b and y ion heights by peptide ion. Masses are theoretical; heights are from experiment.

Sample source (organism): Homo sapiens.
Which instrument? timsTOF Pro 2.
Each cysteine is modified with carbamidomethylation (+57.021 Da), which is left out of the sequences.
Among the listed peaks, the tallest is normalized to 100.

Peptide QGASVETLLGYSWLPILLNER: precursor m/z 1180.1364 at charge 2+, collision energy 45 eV
304.162,43.2 <y2>
344.156,54.6 <b4>
418.204,45.9 <y3>
443.225,50.8 <b5>
531.289,27.9 <y4>
572.267,43.7 <b6>
644.373,64.5 <y5>
673.315,38.8 <b7>
757.457,4.9 <y6>
786.399,92.3 <b8>
854.509,100.0 <y7>
899.483,53.6 <b9>
956.505,46.5 <b10>
967.594,48.6 <y8>
1119.568,31.7 <b11>
1153.673,78.1 <y9>
1206.600,17.5 <b12>
1240.705,31.7 <y10>
1392.679,24.0 <b13>
1403.768,22.4 <y11>
1460.790,29.5 <y12>
1505.763,22.4 <b14>

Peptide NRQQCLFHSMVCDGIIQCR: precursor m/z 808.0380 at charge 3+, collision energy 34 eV
335.150,53.0 <y2>
463.208,38.6 <y3>
511.231,22.3 <y8²⁺>
527.268,25.2 <b4>
542.759,92.1 <b8²⁺>
576.292,10.9 <y4>
586.275,100.0 <b9²⁺>
651.795,71.8 <b10²⁺>
669.802,33.2 <y11²⁺>
687.299,53.5 <b5>
701.329,49.0 <b11²⁺>
738.331,38.1 <y12²⁺>
746.398,57.4 <y6>
781.345,57.4 <b12²⁺>
800.383,24.8 <b6>
811.865,83.2 <y13²⁺>
838.858,42.6 <b13²⁺>
861.425,24.3 <y7>
867.369,36.6 <b14²⁺>
947.452,34.6 <b7>
948.423,11.4 <y15²⁺>
980.453,29.2 <b16²⁺>
1021.455,24.8 <y8>
1084.510,20.8 <b8>
1120.524,16.8 <y9>
1171.542,9.4 <b9>
1251.564,28.7 <y10>
1302.583,17.3 <b10>
1338.596,35.6 <y11>
1475.655,14.4 <y12>

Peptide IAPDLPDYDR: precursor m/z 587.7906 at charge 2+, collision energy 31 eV
453.209,49.2 <y3>
510.292,44.3 <b5>
665.289,100.0 <y5>
778.373,45.4 <y6>
893.400,33.0 <y7>
990.453,79.4 <y8>
1061.490,16.8 <y9>

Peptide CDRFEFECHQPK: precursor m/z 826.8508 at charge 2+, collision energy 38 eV
244.166,74.1 <y2>
372.224,54.1 <y3>
579.234,100.0 <b4>
669.314,37.6 <y5>
708.277,42.4 <b5>
855.345,57.7 <b6>
984.388,40.0 <b7>
1144.419,70.6 <b8>
1221.536,51.8 <y9>
1281.478,58.8 <b9>
1409.536,67.0 <b10>

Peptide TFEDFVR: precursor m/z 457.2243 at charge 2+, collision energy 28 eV
274.187,49.5 <y2>
421.256,43.4 <y3>
493.193,12.3 <b4>
536.283,92.9 <y4>
665.325,100.0 <y5>
812.394,64.2 <y6>

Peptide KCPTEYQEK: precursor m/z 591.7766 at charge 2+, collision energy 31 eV
289.133,57.9 <b2>
404.214,27.1 <y3>
567.277,34.6 <y4>
616.276,49.6 <b5>
797.368,24.1 <y6>
894.420,100.0 <y7>
1054.451,73.7 <y8>

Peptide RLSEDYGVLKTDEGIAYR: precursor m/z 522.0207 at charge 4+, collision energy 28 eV
338.182,20.6 <y2>
357.224,13.3 <b3>
409.219,52.8 <y3>
486.267,13.3 <b4>
522.303,17.1 <y4>
526.772,20.4 <y9²⁺>
579.325,33.9 <y5>
581.317,22.5 <b10²⁺>
583.314,30.8 <y10²⁺>
601.294,100.0 <b5>
661.359,12.8 <y12²⁺>
689.354,17.1 <b12²⁺>
708.367,34.4 <y6>
742.891,13.5 <y13²⁺>
753.875,19.4 <b13²⁺>
764.357,20.6 <b6>
782.386,14.2 <b14²⁺>
821.379,37.5 <b7>
823.394,27.7 <y7>
838.928,2.1 <b15²⁺>
874.447,7.1 <b16²⁺>
920.447,13.0 <b8>
924.442,14.7 <y8>
1033.531,8.8 <b9>
1052.537,14.7 <y9>
1165.621,10.0 <y10>

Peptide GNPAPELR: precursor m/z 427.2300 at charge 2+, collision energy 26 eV
288.203,12.2 <y2>
417.246,6.4 <y3>
514.298,100.0 <y4>
585.336,27.6 <y5>
682.388,85.9 <y6>

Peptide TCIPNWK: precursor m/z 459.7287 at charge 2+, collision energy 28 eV
262.086,46.3 <b2>
333.192,32.8 <y2>
447.235,39.0 <y3>
544.288,100.0 <y4>
657.372,36.6 <y5>
817.403,8.0 <y6>

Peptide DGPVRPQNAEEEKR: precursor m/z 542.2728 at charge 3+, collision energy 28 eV
303.214,35.0 <y2>
345.674,38.6 <y5²⁺>
432.257,36.8 <y3>
432.720,25.8 <b8²⁺>
468.238,36.2 <b9²⁺>
525.278,38.6 <b5>
550.770,59.5 <y9²⁺>
561.299,100.0 <y4>
597.281,25.8 <b11²⁺>
628.821,55.2 <y10²⁺>
678.355,35.0 <y11²⁺>
690.342,87.7 <y5>
726.881,93.3 <y12²⁺>
750.389,23.3 <b7>
755.392,96.9 <y13²⁺>
761.379,63.8 <y6>
864.432,38.0 <b8>
875.422,50.3 <y7>
935.469,27.6 <b9>
1064.512,22.1 <b10>

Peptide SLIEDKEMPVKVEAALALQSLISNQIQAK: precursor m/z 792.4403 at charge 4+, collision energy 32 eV
346.208,39.7 <y3>
459.293,5.6 <y4>
587.351,34.1 <y5>
615.346,30.8 <y11²⁺>
686.372,36.5 <b6>
701.394,39.7 <y6>
785.413,37.4 <b14²⁺>
788.426,51.9 <y7>
815.415,10.3 <b7>
820.932,43.5 <b15²⁺>
877.474,36.0 <b16²⁺>
899.507,32.3 <y17²⁺>
901.510,37.8 <y8>
912.992,45.8 <b17²⁺>
946.455,36.9 <b8>
969.534,100.0 <b18²⁺>
1014.594,61.2 <y9>
1033.564,22.0 <b19²⁺>
1043.508,10.3 <b9>
1077.080,32.3 <b20²⁺>
1101.626,27.6 <y10>
1133.622,35.5 <b21²⁺>
1142.576,15.9 <b10>
1229.685,14.5 <y11>

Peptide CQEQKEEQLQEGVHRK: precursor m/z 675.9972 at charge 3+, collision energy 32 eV
289.096,29.5 <b2>
418.139,31.3 <b3>
440.273,69.9 <y3>
530.722,41.0 <b8²⁺>
539.341,39.8 <y4>
546.198,46.4 <b4>
587.264,85.5 <b9²⁺>
596.363,51.8 <y5>
612.328,50.0 <y10²⁺>
676.849,42.8 <y11²⁺>
725.405,19.3 <y6>
740.897,47.6 <y12²⁺>
804.926,47.6 <y13²⁺>
853.464,100.0 <y7>
869.448,35.5 <y14²⁺>
940.439,55.4 <b15²⁺>
966.548,10.8 <y8>
1060.436,20.5 <b8>
1094.607,6.0 <y9>
1173.521,31.9 <b9>

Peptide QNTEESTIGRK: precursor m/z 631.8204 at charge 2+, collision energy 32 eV
360.235,100.0 <y3>
473.199,43.8 <b4>
473.319,43.8 <y4>
574.367,42.4 <y5>
602.242,70.1 <b5>
661.399,68.1 <y6>
790.321,16.0 <b7>
790.442,33.3 <y7>
919.484,36.1 <y8>
1020.532,28.5 <y9>
1134.575,16.7 <y10>